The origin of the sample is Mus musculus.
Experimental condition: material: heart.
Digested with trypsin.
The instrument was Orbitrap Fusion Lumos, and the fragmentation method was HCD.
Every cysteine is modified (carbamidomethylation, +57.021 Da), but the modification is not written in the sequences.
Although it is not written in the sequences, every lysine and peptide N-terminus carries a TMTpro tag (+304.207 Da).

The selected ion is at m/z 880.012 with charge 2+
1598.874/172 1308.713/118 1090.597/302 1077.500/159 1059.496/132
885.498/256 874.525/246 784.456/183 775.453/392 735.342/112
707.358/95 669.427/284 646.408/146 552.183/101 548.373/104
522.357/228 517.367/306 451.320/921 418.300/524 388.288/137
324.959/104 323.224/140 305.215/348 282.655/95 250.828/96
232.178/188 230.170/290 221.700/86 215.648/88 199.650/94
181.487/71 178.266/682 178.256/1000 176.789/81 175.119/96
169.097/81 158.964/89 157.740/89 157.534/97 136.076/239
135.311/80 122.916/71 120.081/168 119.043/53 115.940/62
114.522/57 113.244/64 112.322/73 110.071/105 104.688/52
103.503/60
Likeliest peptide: LVQ(+0.98)EVTDFAK [very high]
Molecular formula: C68[13C]14H133N13[15N]4O24
Calculated monoisotopic mass: 1758.0060 Da
Share of listed intensity explained: 45%
Backbone bonds with an ion: 9 of 9
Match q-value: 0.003
Protein match: Albumin (Alb, P07724)
Position in protein: 66-75
Observed mass: 1758.009 Da
Order not fixed by the main ion series: none
Peak annotations: y1 (451.320), y2 (522.357), y3 (669.427), y4 (784.456), y5 (885.498), b1 (418.300), b2 (517.367), b3 (646.408), b4 (775.453), b5 (874.525), b7 (1090.597), b9 (1308.713), imm F (120.081), cleaved tag (305.215)